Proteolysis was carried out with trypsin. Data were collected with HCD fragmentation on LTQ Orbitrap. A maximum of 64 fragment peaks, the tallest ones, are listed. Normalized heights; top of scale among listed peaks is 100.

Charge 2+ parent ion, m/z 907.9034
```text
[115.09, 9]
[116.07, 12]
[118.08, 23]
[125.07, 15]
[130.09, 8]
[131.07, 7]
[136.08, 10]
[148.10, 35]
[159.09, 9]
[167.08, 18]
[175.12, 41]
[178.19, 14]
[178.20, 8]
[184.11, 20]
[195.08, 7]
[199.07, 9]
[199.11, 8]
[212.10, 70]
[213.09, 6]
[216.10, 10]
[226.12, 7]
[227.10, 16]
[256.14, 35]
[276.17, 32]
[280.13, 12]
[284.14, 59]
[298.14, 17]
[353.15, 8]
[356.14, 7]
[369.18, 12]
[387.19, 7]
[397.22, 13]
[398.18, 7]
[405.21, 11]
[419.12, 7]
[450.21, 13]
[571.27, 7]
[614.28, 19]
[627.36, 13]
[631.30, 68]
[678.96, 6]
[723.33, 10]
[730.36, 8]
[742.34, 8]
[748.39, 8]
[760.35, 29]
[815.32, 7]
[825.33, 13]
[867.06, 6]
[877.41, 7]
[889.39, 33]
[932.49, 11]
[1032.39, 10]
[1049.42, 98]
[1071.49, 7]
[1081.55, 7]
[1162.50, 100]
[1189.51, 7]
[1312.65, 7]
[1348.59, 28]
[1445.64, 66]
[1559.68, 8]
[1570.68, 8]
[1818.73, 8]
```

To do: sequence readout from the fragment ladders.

The precursor appears at m/z 907.9034 with charge 2+; its neutral mass is 1813.792 Da.

The y series is read from the C-terminus and starts from water plus a proton (19.018):
y1 175.12: +156.10 = R
y2 276.17: +101.05 = T
y3 405.21: +129.04 = E
y5 631.30: +226.09 = a gap (could be E + P, in either order)
y6 760.35: +129.05 = E
y7 889.39: +129.04 = E
y8 1049.42: +160.03 = C(+57.02)
y9 1162.50: +113.08 = L/I
y10 1348.59: +186.09 = W
y11 1445.64: +97.05 = P
y12 1559.68: +114.04 = N
From the final y ion to the whole peptide (MH+): 255.12 = an unassigned stretch

Result: {255.12}NPWLC(cam)EE{226.09}ETR, incomplete where a mass is shown. L = Leu or Ile.

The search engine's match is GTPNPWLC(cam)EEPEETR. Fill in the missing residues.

- GTP: calculated 255.122, observed 255.12
- PE: calculated 226.095, observed 226.09
Peptide mass: 1813.794 Da (calculated).

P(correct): 0.99
Fragment matches:
- 175.12: y1+
- 276.17: y2+
- 405.21: y3+
- 631.30: y5+
- 760.35: y6+
- 889.39: y7+
- 1049.42: y8+
- 1162.50: y9+
- 1348.59: y10+
- 1445.64: y11+
- 723.33: y11++
- 1559.68: y12+
- 614.28: y5-NH3+
- 742.34: y6-H2O+
- 1032.39: y8-NH3+
- 353.15: b4-NH3+
- 748.39: b7-H2O+
- 184.11: int(PN-CO)
- 199.11: int(TP)
- 212.10: int(PN)
- 227.10: int(EP)
- 256.14: int(PW-CO)
- 284.14: int(PW)
- 356.14: int(EEP)
- 397.22: int(PWL)
- 398.18: int(NPW)
- 419.12: int(C(cam)EE)
- 159.09: imm. W